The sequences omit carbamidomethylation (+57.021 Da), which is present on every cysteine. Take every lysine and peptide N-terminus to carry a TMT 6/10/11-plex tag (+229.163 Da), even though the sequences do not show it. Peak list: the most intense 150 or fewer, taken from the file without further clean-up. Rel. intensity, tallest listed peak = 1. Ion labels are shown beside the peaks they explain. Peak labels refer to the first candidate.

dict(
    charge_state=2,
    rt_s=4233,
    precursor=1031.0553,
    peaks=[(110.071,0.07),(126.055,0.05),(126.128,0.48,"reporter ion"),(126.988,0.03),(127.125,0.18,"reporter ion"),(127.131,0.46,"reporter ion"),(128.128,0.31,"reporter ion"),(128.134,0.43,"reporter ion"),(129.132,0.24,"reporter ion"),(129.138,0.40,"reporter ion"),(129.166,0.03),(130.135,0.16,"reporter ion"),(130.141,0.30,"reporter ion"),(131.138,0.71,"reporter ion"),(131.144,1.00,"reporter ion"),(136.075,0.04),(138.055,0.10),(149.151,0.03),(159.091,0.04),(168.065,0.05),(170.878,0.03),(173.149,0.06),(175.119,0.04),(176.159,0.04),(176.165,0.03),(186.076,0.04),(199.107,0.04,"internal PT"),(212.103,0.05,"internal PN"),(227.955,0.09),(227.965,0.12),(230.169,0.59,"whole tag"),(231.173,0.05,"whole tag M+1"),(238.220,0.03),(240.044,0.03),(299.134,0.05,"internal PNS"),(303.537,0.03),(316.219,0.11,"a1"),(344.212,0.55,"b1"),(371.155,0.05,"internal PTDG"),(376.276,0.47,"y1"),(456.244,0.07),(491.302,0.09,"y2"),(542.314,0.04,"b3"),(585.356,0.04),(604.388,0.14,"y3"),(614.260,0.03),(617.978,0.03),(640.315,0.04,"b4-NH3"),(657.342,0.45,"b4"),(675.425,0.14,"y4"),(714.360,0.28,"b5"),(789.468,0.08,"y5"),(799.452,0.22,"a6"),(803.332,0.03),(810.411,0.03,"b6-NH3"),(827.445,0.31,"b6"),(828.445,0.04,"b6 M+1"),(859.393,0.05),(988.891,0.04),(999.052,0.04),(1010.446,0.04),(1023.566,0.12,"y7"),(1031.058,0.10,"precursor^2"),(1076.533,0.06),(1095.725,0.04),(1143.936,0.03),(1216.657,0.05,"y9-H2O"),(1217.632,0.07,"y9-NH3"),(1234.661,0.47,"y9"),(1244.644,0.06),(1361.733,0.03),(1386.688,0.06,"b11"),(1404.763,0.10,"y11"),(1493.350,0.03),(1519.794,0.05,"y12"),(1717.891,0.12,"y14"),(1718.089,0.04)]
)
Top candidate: NPTDGLPNSFNALDK [0.99]
Modifications: only the fixed ones; Bond coverage: 11 of 14; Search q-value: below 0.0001; Protein match: GM06507p (Swim, Q95S79); Position in protein: 182-196; Taxon: Drosophila melanogaster

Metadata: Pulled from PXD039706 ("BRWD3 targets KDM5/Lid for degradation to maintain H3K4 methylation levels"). The sample was sourced from Drosophila melanogaster. The sample: material: embryos; time: 18-24 h after egg laying; extract: anti-HA immunoprecipitation; mixed conditions: BRWD3-HA IP and Oregon-R control IP, 3 replicates each. The sample was digested using trypsin. For these measurements the instrument was Orbitrap Fusion and fragmentation was done by HCD.